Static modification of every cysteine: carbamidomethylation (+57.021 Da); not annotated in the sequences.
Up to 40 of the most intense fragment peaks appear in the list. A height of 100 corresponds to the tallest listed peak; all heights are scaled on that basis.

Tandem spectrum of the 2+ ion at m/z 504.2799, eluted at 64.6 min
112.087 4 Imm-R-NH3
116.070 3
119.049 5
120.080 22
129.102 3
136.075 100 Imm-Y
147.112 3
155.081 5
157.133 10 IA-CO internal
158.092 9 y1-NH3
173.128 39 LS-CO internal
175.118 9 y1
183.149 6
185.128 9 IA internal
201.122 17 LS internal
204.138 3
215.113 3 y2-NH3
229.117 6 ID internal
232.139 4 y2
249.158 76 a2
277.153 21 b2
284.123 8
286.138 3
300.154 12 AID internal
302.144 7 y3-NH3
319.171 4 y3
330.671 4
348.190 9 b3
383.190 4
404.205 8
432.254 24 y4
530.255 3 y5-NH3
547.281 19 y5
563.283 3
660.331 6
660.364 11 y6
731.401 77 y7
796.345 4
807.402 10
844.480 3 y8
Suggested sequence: YIAIDLSGR (near certain, 99%)
Mods: none; Elemental formula: C45H74N12O14; Monoisotopic mass: 1006.5447 Da; Intensity explained: 83%; Measured neutral mass: 1006.545 Da; Order not shown by the fragments: none

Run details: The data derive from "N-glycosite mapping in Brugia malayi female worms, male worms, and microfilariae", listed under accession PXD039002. Sample species: Brugia malayi. Sample conditions: material: whole worms; time: adult female; treatment: PNGase F deglycosylation in 18O water; extract: total tryptic peptides (no enrichment). The protein sample was treated with trypsin for digestion. Instrument: Q Exactive (fragmentation by HCD).